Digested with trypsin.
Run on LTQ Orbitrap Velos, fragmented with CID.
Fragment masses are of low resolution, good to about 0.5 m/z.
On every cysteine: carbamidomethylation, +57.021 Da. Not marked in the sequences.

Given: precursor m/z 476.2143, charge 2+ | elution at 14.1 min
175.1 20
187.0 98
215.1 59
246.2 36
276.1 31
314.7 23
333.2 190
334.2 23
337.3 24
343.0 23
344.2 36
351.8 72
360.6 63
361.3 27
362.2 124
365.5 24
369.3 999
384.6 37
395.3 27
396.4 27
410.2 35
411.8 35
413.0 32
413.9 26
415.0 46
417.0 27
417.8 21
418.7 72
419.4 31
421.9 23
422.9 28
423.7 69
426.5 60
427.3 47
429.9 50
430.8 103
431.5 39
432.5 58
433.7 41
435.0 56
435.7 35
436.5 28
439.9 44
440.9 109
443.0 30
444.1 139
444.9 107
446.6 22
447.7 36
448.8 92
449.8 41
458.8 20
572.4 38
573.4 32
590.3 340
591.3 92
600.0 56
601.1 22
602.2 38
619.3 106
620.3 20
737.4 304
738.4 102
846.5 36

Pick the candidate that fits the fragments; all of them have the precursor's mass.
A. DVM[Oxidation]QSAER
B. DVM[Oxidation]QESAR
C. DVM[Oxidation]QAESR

The answer is B. Matched b and y fragment ions: 7 for A, 10 for B and 7 for C.

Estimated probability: 99%
Explained peaks:
369.3  y6²⁺
590.3  y5
737.4  y6
333.2  y3
362.2  b3
619.3  b5
738.4  y6 isotope
187.0  a2
591.3  y5 isotope
215.1  b2
602.2  b5-NH3
344.2  b3-H2O
246.2  y2
175.1  y1
620.3  b5 isotope